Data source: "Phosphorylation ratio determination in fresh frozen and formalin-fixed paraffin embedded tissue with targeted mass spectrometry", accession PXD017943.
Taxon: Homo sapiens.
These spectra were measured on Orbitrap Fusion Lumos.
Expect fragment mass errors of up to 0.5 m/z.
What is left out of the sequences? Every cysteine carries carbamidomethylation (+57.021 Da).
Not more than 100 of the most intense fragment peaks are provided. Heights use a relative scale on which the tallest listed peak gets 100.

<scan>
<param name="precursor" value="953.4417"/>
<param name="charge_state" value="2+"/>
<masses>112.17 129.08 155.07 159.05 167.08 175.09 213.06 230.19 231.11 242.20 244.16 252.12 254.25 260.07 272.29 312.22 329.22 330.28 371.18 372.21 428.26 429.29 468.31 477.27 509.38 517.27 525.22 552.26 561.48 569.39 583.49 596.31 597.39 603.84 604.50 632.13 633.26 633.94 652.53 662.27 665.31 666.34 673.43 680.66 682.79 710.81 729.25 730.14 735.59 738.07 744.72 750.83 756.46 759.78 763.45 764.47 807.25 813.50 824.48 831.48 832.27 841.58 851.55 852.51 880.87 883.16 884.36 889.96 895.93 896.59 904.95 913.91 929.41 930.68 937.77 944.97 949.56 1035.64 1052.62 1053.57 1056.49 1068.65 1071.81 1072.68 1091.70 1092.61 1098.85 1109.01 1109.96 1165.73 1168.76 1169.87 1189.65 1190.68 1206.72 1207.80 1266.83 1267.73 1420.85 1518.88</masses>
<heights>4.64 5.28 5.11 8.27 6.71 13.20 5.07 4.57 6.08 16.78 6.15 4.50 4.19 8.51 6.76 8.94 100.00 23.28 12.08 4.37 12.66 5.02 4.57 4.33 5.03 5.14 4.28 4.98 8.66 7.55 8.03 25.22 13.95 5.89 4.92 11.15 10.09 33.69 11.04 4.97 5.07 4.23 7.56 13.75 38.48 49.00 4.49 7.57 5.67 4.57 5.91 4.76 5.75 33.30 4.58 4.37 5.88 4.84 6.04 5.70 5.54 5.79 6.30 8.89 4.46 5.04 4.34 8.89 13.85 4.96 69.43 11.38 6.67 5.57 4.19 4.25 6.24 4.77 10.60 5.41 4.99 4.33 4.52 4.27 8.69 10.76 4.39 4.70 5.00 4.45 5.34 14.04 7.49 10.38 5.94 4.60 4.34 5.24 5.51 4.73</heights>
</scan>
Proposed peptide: SATEPGPPGYSVS(ph)PAVPGR
Conf.: good, 95%
Competing matches: nothing close
PTMs: phosphorylation on S13
Calculated monoisotopic mass: 1904.8670 Da
Intensity explained: 49%
Cleavages seen: 12 of 18
Organism: Homo sapiens
Precursor neutral mass: 1904.869 Da
Fragment matches:
329.22,y3
904.95,precursor-98^2
710.81,y14^2
682.79,y13^2
633.94,y12^2
759.78,y15^2
596.31,y6
242.20,b3-18
175.09,y1
428.26,y4
371.18,b4-18
312.22,y3-17
260.07,b3
159.05,b2
929.41,a10
851.55,y9-98
949.56,y9
1168.76,y12-98
665.31,y7-98
429.29,y4 iso1
763.45,y7
468.31,b5-18
372.21,b4-18 iso1
764.47,y8-98
525.22,b6-18